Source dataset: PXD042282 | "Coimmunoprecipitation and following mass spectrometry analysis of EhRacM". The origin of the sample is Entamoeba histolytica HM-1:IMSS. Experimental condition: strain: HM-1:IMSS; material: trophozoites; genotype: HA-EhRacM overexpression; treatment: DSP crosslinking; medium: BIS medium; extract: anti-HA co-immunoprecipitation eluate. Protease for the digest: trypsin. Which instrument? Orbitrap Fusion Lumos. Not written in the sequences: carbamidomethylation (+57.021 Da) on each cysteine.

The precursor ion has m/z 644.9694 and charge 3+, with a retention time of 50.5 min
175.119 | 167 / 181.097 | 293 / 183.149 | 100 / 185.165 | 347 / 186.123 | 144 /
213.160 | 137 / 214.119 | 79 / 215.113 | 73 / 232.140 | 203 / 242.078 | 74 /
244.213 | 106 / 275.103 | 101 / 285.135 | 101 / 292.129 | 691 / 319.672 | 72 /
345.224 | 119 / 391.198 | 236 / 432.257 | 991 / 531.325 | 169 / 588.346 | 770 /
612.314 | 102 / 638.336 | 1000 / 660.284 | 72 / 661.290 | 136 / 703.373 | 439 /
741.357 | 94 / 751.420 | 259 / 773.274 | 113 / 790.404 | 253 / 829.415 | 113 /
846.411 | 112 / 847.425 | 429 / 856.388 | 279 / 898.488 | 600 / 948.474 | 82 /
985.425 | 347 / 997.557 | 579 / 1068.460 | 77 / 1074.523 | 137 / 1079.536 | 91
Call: VIFHDEDETGSDGVSIGR
Estimated probability: 99%
Close rivals: none
Formula: C81H125N23O32; Mass error: +0.1 ppm; Explained intensity: 53%; Cleavages seen: 14 of 17; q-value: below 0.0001; Measured neutral mass: 1931.886 Da; Residues the ladder does not order: V1-I2, F3-D5
Interpreted peaks: 432.26 = y4+ | 588.35 = y6+ | 703.37 = y7+ | 847.43 = y9+ | 185.17 = a2+ | 985.43 = b8+ | 856.39 = b7+ | 790.40 = y8+ | 232.14 = y2+ | 531.33 = y5+ | 175.12 = y1+ | 213.16 = b2+ | 661.29 = y13++ | 345.22 = y3+ | 829.42 = y9-H2O+ | 612.31 = b5+ | 285.14 = FH internal | 741.36 = b6+ | 948.47 = y10+ | 1068.46 = b9-H2O+ | 215.11 = y2-NH3+
Probable co-eluting peptide: YQVFLPHTAGR, 2+, precursor 644.84. Ions: 292.13 = b2+ | 391.20 = b3+ | 638.34 = y6+ | 751.42 = y7+ | 898.49 = y8+ | 997.56 = y9+